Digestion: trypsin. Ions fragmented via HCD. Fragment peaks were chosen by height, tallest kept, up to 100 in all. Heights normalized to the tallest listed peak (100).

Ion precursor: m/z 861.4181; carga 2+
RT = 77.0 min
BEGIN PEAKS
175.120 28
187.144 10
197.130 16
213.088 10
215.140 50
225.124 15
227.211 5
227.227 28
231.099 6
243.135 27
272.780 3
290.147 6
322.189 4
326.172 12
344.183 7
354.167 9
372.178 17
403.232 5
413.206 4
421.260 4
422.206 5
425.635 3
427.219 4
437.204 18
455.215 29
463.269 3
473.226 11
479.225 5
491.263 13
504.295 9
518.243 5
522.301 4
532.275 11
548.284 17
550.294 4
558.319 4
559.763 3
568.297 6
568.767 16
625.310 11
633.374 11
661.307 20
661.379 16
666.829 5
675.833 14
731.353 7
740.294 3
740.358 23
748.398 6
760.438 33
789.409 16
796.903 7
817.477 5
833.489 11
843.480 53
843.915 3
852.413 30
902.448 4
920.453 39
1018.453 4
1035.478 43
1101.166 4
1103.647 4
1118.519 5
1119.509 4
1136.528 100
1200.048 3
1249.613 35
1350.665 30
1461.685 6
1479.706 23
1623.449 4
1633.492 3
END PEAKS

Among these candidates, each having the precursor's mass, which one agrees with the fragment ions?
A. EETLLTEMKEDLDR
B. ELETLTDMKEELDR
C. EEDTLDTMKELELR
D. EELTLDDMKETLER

ELETLTDMKEELDR, option B.

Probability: 0.99
What each peak is: 175.120 [y1], 290.147 [y2], 403.232 [y3], 532.275 [y4], 789.409 [y6], 920.453 [y7], 1035.478 [y8], 518.243 [y8++], 1136.528 [y9], 568.767 [y9++], 1249.613 [y10], 625.310 [y10++], 1350.665 [y11], 675.833 [y11++], 1479.706 [y12], 740.358 [y12++], 796.903 [y13++], 243.135 [b2], 372.178 [b3], 473.226 [b4], 902.448 [y7-H2O], 1018.453 [y8-NH3], 1118.519 [y9-H2O], 1119.509 [y9-NH3], 559.763 [y9-H2O++], 666.829 [y11-H2O++], 1461.685 [y12-H2O], 731.353 [y12-H2O++], 225.124 [b2-H2O], 354.167 [b3-H2O], 455.215 [b4-H2O], 568.297 [b5-H2O], 215.140 [a2], 344.183 [a3], 852.413 [p-H2O++], 213.088 [int(ET-H2O)], 231.099 [int(ET)]